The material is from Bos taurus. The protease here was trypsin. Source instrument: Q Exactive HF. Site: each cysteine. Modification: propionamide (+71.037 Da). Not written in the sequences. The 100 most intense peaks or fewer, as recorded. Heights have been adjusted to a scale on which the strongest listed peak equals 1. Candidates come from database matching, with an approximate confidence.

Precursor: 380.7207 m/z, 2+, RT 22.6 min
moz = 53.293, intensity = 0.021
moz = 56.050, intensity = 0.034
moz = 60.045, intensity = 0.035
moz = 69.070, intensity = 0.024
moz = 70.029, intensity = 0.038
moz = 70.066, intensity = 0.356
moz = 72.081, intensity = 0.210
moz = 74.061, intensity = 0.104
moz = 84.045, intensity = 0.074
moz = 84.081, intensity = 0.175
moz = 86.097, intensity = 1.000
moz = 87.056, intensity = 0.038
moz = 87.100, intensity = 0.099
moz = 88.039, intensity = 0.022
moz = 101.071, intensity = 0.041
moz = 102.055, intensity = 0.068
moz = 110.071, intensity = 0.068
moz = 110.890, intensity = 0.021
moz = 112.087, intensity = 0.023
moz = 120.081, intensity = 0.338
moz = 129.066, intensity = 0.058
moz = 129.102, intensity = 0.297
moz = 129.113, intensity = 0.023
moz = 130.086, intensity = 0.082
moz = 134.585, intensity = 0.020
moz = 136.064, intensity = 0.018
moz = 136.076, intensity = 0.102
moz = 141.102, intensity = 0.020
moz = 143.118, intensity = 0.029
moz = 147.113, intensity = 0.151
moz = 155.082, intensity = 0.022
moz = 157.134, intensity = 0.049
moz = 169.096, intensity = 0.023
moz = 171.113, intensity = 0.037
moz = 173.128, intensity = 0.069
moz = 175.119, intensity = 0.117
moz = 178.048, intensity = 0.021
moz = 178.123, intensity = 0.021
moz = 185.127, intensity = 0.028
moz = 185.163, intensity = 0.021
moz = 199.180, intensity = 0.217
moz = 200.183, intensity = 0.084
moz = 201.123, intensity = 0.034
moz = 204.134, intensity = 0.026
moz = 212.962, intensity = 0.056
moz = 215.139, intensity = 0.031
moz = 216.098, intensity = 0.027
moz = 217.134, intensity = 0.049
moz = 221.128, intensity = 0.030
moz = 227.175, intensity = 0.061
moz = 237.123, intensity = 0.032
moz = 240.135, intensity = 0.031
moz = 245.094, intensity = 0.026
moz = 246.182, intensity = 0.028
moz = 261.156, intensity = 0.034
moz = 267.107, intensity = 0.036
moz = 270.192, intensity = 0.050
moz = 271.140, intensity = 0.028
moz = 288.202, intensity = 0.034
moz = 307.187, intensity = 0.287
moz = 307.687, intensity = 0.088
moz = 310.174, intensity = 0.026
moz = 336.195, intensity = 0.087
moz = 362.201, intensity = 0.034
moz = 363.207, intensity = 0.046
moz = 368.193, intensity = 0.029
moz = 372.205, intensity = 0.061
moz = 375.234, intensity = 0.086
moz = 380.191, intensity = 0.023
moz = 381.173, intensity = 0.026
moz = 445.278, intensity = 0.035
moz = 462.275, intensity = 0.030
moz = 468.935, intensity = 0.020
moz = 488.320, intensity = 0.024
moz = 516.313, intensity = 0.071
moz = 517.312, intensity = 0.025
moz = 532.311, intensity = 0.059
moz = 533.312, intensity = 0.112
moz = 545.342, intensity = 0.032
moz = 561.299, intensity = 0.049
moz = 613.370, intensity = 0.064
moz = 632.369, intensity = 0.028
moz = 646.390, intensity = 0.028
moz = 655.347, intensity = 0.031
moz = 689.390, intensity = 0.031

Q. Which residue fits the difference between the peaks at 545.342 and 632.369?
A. Observed difference: 87.027. Matching residue: serine (S). Residue mass: 87.032.

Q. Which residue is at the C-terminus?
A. That is arginine (R).

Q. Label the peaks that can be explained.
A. 175.119 (y1 +R) | 288.202 (y2 +I) | 375.234 (y3 +S) | 488.320 (y4 +L) | 545.342 (y5 +G) | 632.369 (y6 +S) | 689.390 (y7 +G) | 129.066 (b2 +AG) | 216.098 (b3 +S) | 270.192 (y2-H2O) | 336.195 (y7-H2O²⁺) | 368.193 (b5-H2O) | 101.071 (a2) | 372.205 (precursor-NH3²⁺) | 60.045 (imm S) | 86.097 (imm L/I) | 112.087 (imm R-NH3) | 129.113 (imm R) | 87.100 (imm L/I iso1)

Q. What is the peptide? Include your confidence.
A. AGSGLSIR
Assignment confidence: 99%
Runners-up: none

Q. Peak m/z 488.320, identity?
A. The identity of the m/z 488.320 peak is y4: the last 4 residues (LSIR), charge 1+.

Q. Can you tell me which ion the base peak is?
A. For m/z 86.097, the assignment is imm L/I: the immonium ion of leucine or isoleucine.

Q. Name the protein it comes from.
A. Cytosolic iron-sulfur assembly component 3 (CIAO3, A4FV58), residues 468 to 475 (shared; other genes: 1).